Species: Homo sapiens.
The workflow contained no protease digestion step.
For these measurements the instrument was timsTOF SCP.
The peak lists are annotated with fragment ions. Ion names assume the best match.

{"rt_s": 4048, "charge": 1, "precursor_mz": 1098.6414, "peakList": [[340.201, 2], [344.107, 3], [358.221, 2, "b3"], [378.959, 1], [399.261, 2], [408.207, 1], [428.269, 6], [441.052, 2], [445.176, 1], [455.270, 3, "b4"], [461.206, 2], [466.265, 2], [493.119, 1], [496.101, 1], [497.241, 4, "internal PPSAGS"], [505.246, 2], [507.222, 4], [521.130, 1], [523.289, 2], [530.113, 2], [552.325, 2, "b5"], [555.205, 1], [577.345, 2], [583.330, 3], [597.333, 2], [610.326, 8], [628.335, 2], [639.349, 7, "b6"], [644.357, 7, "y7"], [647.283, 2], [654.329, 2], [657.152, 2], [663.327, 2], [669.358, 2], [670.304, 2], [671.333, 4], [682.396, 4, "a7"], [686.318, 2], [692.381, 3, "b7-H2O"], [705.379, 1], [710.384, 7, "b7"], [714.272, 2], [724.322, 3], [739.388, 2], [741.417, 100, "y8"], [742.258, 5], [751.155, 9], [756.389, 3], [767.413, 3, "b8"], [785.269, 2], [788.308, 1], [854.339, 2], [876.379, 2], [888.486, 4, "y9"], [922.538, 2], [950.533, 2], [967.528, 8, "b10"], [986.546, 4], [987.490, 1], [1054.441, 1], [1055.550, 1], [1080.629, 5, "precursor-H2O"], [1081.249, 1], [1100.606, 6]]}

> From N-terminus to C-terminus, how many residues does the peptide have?
The peptide is 11 residues long.

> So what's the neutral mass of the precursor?
Computed: 1097.634 Da. Method: (m/z − 1.00728) × 1.

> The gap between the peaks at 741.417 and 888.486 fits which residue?
The gap is 147.069, which matches phenylalanine (F), residue mass 147.068.

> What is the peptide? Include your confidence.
{"LPFPPSAGSIL": "99%"}